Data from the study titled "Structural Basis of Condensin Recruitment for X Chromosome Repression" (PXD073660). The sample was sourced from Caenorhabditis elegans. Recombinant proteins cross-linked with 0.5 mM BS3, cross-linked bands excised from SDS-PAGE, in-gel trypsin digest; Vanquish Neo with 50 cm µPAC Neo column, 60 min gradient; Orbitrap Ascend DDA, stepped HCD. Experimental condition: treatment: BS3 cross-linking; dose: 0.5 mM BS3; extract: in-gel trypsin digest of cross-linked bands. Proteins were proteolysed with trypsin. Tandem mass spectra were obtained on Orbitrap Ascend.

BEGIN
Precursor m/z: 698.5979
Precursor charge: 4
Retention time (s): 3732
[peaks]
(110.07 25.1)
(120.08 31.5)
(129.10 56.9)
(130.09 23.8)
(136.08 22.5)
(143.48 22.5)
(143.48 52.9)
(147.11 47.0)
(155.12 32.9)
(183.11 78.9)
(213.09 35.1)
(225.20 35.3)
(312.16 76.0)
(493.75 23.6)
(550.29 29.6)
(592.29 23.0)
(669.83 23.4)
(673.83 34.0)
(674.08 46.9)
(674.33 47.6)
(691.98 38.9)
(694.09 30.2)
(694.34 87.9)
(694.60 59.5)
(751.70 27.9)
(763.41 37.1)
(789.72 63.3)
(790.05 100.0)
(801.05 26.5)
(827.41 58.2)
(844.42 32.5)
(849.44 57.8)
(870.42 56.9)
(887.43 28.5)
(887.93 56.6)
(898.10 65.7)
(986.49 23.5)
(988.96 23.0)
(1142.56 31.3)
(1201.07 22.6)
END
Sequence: [Delta:H(2)C(2)]-VGELNC[Carbamidomethyl]FEYKSPLEIHTIEDMIK
Estimated confidence: 35%
Lower-ranked matches: none of these (confidence 65%)
Measured neutral mass: 2790.362 Da
Identified fragments: y1 147.11; y7 849.44; y8 986.49; y8++ 493.75; y9++ 550.29; y13++ 763.41; y18+++ 751.70; y19+++ 789.72; y20+++ 827.41; y21+++ 870.42; b2 183.11; b3 312.16; b20++ 1201.07; b20+++ 801.05; y1-H2O 129.10; y1-NH3 130.09; a2 155.12; prec-H2O++++ 694.09; prec-NH3++++ 694.34; imm(H) 110.07; imm(F) 120.08; imm(Y) 136.08; prec-NH3++++ 13C 694.60; y19+++ 13C 790.05